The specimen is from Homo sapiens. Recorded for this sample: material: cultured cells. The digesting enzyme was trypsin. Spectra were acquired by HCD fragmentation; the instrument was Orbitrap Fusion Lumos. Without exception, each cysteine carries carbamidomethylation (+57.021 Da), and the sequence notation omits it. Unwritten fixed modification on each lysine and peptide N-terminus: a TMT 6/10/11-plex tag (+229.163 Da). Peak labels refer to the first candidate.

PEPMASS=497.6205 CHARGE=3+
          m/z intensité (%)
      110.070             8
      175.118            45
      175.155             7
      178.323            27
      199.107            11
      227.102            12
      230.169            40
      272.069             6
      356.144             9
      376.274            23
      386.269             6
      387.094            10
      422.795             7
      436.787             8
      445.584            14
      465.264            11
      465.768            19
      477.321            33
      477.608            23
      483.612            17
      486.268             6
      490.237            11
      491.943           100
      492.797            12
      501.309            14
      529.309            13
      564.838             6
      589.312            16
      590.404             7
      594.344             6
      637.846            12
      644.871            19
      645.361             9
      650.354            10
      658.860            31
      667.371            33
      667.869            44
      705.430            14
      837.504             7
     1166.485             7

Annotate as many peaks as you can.
175.118 = y1 +R, 490.237 = y3 +WE, 386.269 = b1 +R, 436.787 = b3²⁺ +KE, 501.309 = b4²⁺ +E, 594.344 = b5²⁺ +W, 658.860 = b6²⁺ +E, 492.797 = b4-NH3²⁺, 650.354 = b6-NH3²⁺, 491.943 = parent-NH3³⁺, 230.169 = intact tag

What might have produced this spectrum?
RKEEWER [good, 95%]

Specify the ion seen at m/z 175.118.
The signal at m/z 175.118 corresponds to y1, namely the last residue (R), charge 1+.

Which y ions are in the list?
y1 and y3.